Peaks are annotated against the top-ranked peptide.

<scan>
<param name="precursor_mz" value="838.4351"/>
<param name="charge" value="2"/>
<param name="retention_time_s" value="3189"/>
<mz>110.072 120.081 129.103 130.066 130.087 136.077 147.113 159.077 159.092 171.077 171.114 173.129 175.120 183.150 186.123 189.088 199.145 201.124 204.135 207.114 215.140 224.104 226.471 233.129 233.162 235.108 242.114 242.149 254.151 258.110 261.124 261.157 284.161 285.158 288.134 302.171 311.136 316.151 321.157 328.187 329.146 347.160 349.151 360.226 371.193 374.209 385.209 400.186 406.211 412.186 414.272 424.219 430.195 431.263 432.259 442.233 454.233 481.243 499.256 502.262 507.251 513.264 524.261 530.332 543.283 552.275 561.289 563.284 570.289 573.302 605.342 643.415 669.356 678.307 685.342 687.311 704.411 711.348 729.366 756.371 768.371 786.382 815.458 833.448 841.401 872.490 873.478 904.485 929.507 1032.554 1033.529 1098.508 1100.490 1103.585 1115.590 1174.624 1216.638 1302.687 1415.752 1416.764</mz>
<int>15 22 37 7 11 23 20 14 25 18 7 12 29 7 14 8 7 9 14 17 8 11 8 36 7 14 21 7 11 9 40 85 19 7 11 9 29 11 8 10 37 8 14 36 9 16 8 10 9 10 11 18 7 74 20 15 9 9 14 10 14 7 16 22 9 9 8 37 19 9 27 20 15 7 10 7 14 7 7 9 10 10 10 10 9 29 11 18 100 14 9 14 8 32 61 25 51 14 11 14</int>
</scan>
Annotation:
m/z 175.120: y1 +R
m/z 605.342: y5
m/z 704.411: y6 +V
m/z 833.448: y7 +E
m/z 904.485: y8 +A
m/z 1032.554: y9 +Q
m/z 1103.585: y10 +A
m/z 1174.624: y11 +A
m/z 1302.687: y12 +Q
m/z 1415.752: y13 +L
m/z 261.124: b2 +PY
m/z 374.209: b3 +L
m/z 502.262: b4 +Q
m/z 573.302: b5 +A
m/z 543.283: y10-H2O^2
m/z 233.129: a2
m/z 284.161: internal VPS
m/z 311.136: internal QAE-H2O
m/z 329.146: internal QAE
m/z 400.186: internal AQAE
m/z 120.081: immonium F
m/z 136.077: immonium Y
m/z 1416.764: y13 iso1
Rank 1: PYLQAAQAEVPSFVR - fairly high, 90%
Modified residues: none
Formula: C77H118N20O22
Theoretical neutral mass: 1674.8730 Da
Cleavages seen: 10 of 14
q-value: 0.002
Observed mass: 1674.856 Da
Stretches of unproven order: P1-Y2, P11-V14

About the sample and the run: Enzyme: trypsin. Method used for fragmentation: HCD.